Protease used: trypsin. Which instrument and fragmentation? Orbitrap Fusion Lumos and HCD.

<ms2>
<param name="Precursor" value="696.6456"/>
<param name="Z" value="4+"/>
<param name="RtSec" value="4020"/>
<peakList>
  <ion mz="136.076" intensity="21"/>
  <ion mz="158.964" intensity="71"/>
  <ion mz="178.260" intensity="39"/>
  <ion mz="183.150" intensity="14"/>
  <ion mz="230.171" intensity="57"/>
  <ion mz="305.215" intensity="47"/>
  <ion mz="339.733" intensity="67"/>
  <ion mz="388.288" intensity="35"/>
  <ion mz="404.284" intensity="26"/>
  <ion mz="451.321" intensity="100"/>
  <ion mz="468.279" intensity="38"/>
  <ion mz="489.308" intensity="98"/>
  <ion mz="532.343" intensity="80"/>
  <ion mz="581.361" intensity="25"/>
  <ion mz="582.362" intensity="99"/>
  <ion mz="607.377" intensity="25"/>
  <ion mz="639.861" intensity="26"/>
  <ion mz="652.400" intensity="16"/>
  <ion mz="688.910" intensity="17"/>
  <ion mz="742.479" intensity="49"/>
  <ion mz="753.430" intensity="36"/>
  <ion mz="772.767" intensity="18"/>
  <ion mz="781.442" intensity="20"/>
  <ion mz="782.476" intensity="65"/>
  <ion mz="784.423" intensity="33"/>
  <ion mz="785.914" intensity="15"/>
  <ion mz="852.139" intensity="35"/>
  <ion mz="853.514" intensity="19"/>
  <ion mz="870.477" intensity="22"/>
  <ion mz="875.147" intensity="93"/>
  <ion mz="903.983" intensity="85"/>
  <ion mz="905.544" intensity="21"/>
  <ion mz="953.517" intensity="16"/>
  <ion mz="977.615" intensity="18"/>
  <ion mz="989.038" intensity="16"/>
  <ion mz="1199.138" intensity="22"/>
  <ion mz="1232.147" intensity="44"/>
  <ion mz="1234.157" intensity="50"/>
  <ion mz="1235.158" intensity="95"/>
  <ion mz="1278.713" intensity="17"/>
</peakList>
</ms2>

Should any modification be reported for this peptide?
Yes. To be listed: a TMTpro tag on the N-terminus, a TMTpro tag on K5 and a TMTpro tag on K15.

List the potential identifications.
(+304.21)-YLAEK(+304.21)YEWDVAEARK(+304.21) 0.99

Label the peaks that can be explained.
451.321: y(1)
489.308: y(6)^2
903.983: b(9)^2
339.733: y(3)^2
305.215: whole tag
468.279: b(1)
753.430: b(7)^2
639.861: y(8)^2
581.361: b(2)
607.377: b(5)^2
136.076: immonium Y
781.442: b(4)
772.767: y(14)^3
977.615: y(6)
1278.713: y(8)
688.910: b(6)^2
989.038: b(11)^2
953.517: b(10)^2
652.400: b(3)
785.914: y(10)^2

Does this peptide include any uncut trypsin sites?
Yes: after K5 and R14 (2 in all).

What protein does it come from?
Elongation factor 2 (Eef2, P58252), residues 634 to 648.

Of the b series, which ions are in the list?
b1, b2, b3, b4, b5, b6, b7, b9, b10 and b11.